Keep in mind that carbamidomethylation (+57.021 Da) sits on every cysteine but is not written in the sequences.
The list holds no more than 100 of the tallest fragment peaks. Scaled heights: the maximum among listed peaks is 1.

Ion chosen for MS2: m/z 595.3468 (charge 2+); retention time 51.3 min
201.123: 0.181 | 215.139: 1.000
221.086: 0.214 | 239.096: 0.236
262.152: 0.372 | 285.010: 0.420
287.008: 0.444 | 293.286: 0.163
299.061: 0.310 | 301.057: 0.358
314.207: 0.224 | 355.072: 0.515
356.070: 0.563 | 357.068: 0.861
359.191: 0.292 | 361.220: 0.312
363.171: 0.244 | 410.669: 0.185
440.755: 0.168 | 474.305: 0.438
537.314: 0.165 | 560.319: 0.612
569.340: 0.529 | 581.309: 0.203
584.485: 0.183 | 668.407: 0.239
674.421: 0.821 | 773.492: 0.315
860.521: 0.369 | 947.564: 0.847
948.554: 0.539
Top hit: EISSVK(lac)LVSR [favoured, 75%]
Identified fragments: 262.152 = y_2 +SR, 361.220 = y_3 +V, 474.305 = y_4 +L, 674.421 = y_5 +K(lac), 773.492 = y_6 +V, 860.521 = y_7 +S, 947.564 = y_8 +S, 215.139 = a_2

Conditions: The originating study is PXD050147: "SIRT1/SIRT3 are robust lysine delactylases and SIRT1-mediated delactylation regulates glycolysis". Source organism: Homo sapiens. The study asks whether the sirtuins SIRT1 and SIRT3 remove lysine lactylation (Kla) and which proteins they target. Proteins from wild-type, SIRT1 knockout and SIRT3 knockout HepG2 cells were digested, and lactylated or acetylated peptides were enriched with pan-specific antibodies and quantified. HepG2 cell lysates were digested in solution with trypsin. Peptides were enriched with pan anti-Kla or pan anti-Kac antibody beads in NETN buffer, eluted with 0.1% TFA, and analysed label-free on a Q Exactive HF. Conditions of this sample: strain: HepG2; material: cells; health: hepatoblastoma; genotype: SIRT1 knockout; extract: lysine lactylation peptide enrichment (pan anti-Kla). enzyme=trypsin. Acquisition: HCD on Q Exactive HF.